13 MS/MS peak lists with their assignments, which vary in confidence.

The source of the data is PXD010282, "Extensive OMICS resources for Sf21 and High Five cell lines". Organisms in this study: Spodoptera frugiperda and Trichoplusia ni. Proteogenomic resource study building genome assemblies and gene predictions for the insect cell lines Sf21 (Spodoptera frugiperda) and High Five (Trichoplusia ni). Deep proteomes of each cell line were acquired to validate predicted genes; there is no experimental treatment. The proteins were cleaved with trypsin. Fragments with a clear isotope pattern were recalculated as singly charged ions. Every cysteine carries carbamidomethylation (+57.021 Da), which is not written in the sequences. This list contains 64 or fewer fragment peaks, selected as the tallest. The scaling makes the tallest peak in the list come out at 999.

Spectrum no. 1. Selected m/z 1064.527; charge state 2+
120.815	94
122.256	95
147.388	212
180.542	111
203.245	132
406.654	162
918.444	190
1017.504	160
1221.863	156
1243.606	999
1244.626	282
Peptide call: ALPINFNDPEVSGHDIFSR 0.60
Observed mass: 2127.039 Da
Peak identities: {"918.444": "y8", "1017.504": "y9", "1243.606": "y11"}

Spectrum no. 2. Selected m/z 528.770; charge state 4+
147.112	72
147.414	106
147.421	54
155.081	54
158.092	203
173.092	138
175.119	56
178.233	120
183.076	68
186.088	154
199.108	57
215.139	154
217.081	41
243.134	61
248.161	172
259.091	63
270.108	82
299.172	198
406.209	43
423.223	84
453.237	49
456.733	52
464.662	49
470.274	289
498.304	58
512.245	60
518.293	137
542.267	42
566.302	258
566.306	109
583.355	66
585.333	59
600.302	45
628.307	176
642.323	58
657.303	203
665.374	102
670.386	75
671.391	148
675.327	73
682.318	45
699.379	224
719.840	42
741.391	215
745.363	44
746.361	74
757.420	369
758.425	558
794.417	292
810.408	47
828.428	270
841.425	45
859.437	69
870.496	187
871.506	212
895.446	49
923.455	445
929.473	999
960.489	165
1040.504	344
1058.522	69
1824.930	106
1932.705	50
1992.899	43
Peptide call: EALNRVEELETENSHLTK 0.99
Elemental formula: C88H146N26O34
Backbone bonds with an ion: 9 of 17
Observed mass: 2111.051 Da
Peak identities: {"147.112": "y1", "173.092": "a2", "183.076": "b2-H2O", "248.161": "y2", "299.172": "internal ALN", "456.733": "y8-NH3++", "498.304": "y4", "566.306": "b5-H2O", "585.333": "y5", "600.302": "y15+++", "665.374": "b6-H2O", "699.379": "y6", "794.417": "b7-H2O", "810.408": "y7-H2O", "828.428": "y7", "923.455": "b8-H2O", "929.473": "y8", "1040.504": "y9-H2O", "1058.522": "y9"}

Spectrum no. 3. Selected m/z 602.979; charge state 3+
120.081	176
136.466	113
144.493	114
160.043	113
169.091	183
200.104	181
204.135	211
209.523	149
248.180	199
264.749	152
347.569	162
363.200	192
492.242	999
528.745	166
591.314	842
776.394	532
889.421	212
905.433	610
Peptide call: AQTIVEFIENAVETSR 0.90
Elemental formula: C78H127N21O28
Backbone bonds with an ion: 6 of 15
Observed mass: 1805.915 Da
Peak identities: {"120.081": "imm. F", "200.104": "b2", "363.200": "y3", "492.242": "y4", "591.314": "y5", "776.394": "y7", "905.433": "y8"}

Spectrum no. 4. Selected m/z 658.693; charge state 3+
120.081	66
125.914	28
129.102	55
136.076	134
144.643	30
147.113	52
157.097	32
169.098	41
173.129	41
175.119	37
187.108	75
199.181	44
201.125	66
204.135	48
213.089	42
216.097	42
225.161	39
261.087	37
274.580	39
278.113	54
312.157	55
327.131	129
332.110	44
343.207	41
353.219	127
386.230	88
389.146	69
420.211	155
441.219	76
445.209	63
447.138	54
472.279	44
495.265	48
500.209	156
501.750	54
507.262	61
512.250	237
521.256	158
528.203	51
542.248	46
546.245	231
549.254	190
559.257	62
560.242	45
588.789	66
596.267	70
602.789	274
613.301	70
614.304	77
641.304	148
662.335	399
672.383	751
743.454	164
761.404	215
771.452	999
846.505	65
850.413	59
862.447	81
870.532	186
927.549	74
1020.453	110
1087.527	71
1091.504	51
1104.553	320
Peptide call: TRVPFAVVGANTVIETDGK 0.99
Elemental formula: C87H144N24O28
Backbone bonds with an ion: 11 of 18
Observed mass: 1973.057 Da
Peak identities: {"120.081": "imm. F", "129.102": "y1-H2O", "147.113": "y1", "157.097": "internal VG", "173.129": "internal TV-CO", "187.108": "y2-NH3", "201.125": "internal TV", "204.135": "y2", "216.097": "internal NT", "386.230": "b7++", "420.211": "y4", "549.254": "y5", "662.335": "y6", "672.383": "b6", "743.454": "a7", "761.404": "y7", "771.452": "b7", "862.447": "y8", "870.532": "b8", "927.549": "b9", "1087.527": "y11-NH3", "1104.553": "y11"}

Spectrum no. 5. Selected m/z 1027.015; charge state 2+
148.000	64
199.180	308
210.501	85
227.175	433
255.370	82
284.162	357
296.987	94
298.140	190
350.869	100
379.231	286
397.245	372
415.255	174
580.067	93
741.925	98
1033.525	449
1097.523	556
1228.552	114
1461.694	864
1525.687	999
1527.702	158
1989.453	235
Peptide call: LISTLPEAMPDLM(+15.99)TEFTK 0.90
Elemental formula: C91H149N19O30S2
Backbone bonds with an ion: 5 of 17
Observed mass: 2052.015 Da
Peak identities: {"199.180": "a2", "227.175": "b2", "298.140": "internal PEA", "397.245": "b4-H2O", "415.255": "b4", "1033.525": "y9-CH4SO", "1097.523": "y9", "1228.552": "y10", "1461.694": "y13-CH4SO", "1525.687": "y13"}

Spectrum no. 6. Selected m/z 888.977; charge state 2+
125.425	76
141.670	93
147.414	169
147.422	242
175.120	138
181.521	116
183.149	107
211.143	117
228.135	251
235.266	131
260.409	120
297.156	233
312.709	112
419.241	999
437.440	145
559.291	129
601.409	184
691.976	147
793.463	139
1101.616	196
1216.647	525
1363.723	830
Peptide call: LNSVFDTQVGDLLISR 0.90
Elemental formula: C78H129N21O26
Backbone bonds with an ion: 6 of 15
Observed mass: 1775.939 Da
Peak identities: {"175.120": "y1", "228.135": "b2", "297.156": "b3-H2O", "601.409": "y5", "1101.616": "y10", "1216.647": "y11", "1363.723": "y12"}

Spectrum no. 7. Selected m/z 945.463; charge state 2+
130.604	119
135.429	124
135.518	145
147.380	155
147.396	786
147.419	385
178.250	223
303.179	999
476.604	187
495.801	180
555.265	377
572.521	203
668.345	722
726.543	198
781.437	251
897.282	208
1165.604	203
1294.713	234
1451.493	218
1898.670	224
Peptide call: (-17.03)-QQQTQQQQQIIHDQR 0.90
Elemental formula: C77H124N28O28
Backbone bonds with an ion: 5 of 14
Observed mass: 1888.911 Da
Peak identities: {"303.179": "y2", "555.265": "y4", "668.345": "y5", "781.437": "y6", "1165.604": "y9"}

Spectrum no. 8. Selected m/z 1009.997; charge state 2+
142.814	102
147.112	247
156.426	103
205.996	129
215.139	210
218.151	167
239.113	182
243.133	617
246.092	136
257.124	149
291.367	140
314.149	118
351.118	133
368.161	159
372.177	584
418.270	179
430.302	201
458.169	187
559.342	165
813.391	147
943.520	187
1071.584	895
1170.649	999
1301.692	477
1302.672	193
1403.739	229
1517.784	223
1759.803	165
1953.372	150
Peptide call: IEEMNTMVQQQQEAVIK 0.99
Elemental formula: C84H143N23O30S2
Backbone bonds with an ion: 10 of 16
Observed mass: 2017.979 Da
Peak identities: {"147.112": "y1", "215.139": "a2", "243.133": "b2", "246.092": "internal MN", "257.124": "internal QQ", "372.177": "b3", "430.302": "y4", "559.342": "y5", "943.520": "y8", "1071.584": "y9", "1170.649": "y10", "1301.692": "y11", "1759.803": "b15"}

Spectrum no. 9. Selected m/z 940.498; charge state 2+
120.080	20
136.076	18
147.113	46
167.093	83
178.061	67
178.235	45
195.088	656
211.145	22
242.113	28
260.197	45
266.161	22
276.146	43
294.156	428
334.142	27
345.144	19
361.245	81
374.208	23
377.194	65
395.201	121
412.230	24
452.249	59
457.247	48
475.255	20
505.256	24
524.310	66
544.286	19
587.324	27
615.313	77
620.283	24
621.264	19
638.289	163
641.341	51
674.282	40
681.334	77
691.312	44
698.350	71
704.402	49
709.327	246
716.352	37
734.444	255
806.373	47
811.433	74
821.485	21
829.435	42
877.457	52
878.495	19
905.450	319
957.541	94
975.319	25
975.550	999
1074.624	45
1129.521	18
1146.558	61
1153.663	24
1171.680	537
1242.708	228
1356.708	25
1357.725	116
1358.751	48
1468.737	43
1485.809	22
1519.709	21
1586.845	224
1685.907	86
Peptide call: GHVTQDAPVPGSPLYTIK 0.99
Elemental formula: C85H134N22O26
Backbone bonds with an ion: 15 of 17
Observed mass: 1878.981 Da
Peak identities: {"136.076": "imm. Y", "147.113": "y1", "167.093": "a2", "195.088": "b2", "211.145": "internal PL", "242.113": "internal PGS", "260.197": "y2", "266.161": "a3", "276.146": "b3-H2O", "294.156": "b3", "361.245": "y3", "374.208": "internal PLY", "377.194": "b4-H2O", "395.201": "b4", "452.249": "internal PGSPL", "475.255": "internal PLYT", "505.256": "b5-H2O", "524.310": "y4", "615.313": "internal PGSPLY", "620.283": "b6-H2O", "621.264": "b6-NH3", "638.289": "b6", "681.334": "a7", "691.312": "b7-H2O", "709.327": "b7", "734.444": "y6", "806.373": "b8", "821.485": "y7", "877.457": "a9", "878.495": "y8", "905.450": "b9", "957.541": "y9-H2O", "975.550": "y9", "1074.624": "y10", "1129.521": "b12-NH3", "1146.558": "b12", "1153.663": "y11-H2O", "1171.680": "y11", "1242.708": "y12", "1356.708": "b14", "1357.725": "y13", "1485.809": "y14", "1586.845": "y15", "1685.907": "y16"}

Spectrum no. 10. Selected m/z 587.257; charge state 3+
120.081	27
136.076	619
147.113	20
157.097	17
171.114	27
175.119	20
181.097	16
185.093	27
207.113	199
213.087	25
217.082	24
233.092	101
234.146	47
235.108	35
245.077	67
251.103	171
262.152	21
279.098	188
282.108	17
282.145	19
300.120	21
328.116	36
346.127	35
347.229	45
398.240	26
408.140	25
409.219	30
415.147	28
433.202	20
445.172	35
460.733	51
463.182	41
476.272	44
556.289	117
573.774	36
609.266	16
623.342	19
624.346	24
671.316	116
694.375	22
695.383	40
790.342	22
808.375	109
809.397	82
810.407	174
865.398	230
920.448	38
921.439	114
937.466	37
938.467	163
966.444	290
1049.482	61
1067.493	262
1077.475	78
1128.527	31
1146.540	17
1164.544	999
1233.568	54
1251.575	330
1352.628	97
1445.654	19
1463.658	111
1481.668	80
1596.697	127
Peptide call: YDETSPTTGHDFFSR 0.99
Elemental formula: C77H106N20O28
Backbone bonds with an ion: 14 of 14
Observed mass: 1758.749 Da
Peak identities: {"120.081": "imm. F", "136.076": "imm. Y", "157.097": "internal SP-CO", "175.119": "y1", "185.093": "internal SP", "207.113": "internal FS-CO", "217.082": "internal DE-CO", "235.108": "internal FS", "245.077": "internal DE", "251.103": "a2", "262.152": "y2", "279.098": "b2", "328.116": "internal DET-H2O", "346.127": "internal DET", "408.140": "b3", "409.219": "y3", "433.202": "y7++", "556.289": "y4", "573.774": "y10-H2O++", "609.266": "internal PTTGHD", "671.316": "y5", "790.342": "y14-NH3++", "808.375": "y6", "865.398": "y7", "966.444": "y8", "1049.482": "y9-H2O", "1067.493": "y9", "1146.540": "y10-H2O", "1164.544": "y10", "1233.568": "y11-H2O", "1251.575": "y11", "1352.628": "y12", "1463.658": "y13-H2O", "1481.668": "y13", "1596.697": "y14"}

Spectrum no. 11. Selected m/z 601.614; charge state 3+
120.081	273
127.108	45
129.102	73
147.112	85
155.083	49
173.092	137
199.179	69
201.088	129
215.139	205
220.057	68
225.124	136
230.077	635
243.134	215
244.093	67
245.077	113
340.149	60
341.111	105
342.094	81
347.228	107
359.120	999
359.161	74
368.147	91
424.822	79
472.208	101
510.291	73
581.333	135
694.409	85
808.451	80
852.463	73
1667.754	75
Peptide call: AEADQDAFM(+15.99)NLAYSIK 0.90
Elemental formula: C78H119N19O28S
Backbone bonds with an ion: 7 of 15
Observed mass: 1801.820 Da
Peak identities: {"120.081": "imm. F", "129.102": "y1-H2O", "147.112": "y1", "173.092": "a2", "201.088": "b2", "347.228": "y3", "359.120": "internal DQD", "510.291": "y4", "581.333": "y5", "694.409": "y6", "808.451": "y7"}

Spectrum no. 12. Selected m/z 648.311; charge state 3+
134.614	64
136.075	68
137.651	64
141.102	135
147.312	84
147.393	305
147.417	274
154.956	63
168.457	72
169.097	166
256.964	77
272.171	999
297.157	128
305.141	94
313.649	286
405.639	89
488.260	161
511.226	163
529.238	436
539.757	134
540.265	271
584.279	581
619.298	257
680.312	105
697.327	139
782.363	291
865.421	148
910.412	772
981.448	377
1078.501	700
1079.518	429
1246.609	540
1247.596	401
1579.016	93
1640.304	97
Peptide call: QSAGGQPAPAPAGAYMAQNR 0.90
Elemental formula: C81H127N27O27S
Backbone bonds with an ion: 8 of 19
Observed mass: 1941.911 Da
Peak identities: {"136.075": "imm. Y", "141.102": "internal PA-CO", "169.097": "internal PA", "297.157": "internal QPA", "488.260": "y4", "511.226": "b6-H2O", "529.238": "b6", "539.757": "y10++", "619.298": "y5", "680.312": "b8-NH3", "697.327": "b8", "782.363": "y6", "865.421": "b10", "910.412": "y8", "981.448": "y9", "1078.501": "y10", "1246.609": "y12"}

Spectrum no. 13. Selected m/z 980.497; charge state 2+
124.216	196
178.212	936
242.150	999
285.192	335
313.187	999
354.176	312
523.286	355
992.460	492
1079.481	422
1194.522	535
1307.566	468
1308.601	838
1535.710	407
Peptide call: AGIAINLIDSPQTMDICK 0.90
Elemental formula: C83H142N22O28S2
Backbone bonds with an ion: 5 of 17
Observed mass: 1958.979 Da
Peak identities: {"242.150": "b3", "285.192": "a4", "313.187": "b4", "523.286": "b6-NH3", "992.460": "y8", "1079.481": "y9", "1194.522": "y10"}